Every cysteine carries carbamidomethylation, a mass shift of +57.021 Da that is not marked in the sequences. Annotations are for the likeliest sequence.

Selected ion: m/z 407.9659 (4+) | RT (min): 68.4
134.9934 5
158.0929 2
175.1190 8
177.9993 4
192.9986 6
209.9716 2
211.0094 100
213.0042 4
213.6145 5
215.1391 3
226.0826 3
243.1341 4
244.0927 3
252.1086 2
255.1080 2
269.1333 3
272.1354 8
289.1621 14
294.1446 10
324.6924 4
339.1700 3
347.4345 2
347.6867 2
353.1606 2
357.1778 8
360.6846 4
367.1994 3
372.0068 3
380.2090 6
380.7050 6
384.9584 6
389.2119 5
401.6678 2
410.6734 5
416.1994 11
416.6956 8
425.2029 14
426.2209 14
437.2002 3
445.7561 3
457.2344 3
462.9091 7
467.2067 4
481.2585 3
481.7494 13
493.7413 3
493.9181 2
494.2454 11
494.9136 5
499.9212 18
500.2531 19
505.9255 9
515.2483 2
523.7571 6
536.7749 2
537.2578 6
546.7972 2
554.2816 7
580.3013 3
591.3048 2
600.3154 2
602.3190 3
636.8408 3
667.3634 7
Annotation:
175.1190,y1 +R
289.1621,y2 +N
426.2209,y3 +H
213.6145,y3^2
554.2816,y4 +Q
667.3634,y5 +L
410.6734,y6^2 +D[Cation:Ca]
523.7571,y8^2 +LL
580.3013,y9^2 +L
636.8408,y10^2 +L
462.9091,y11^3 +N
347.4345,y11^4
505.9255,y12^3 +E
243.1341,b2 +LE
357.1778,b3 +N
158.0929,y1-NH3
272.1354,y2-NH3
537.2578,y4-NH3
269.1333,y4-NH3^2
401.6678,y6-H2O^2
515.2483,y8-NH3^2
339.1700,b3-H2O
215.1391,a2
347.6867,y11^4+i
Match: LENLLLLDLQHNR, carrying a calcium ion in place of two protons (+37.947 Da) at an undetermined site
Confidence in the match: high, 90%
Protein match: Prolargin (PRELP, P51888)
Residues: 194-206
Protein's organism: Homo sapiens

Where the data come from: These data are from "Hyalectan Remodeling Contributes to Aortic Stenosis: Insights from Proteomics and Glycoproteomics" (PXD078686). Species: Homo sapiens. Sample details: material: aortic valve leaflet; extract: 4 M guanidine hydrochloride extract (core matrisome), deglycosylated. Digested with trypsin. Instrument = Q Exactive HF; fragmentation = HCD.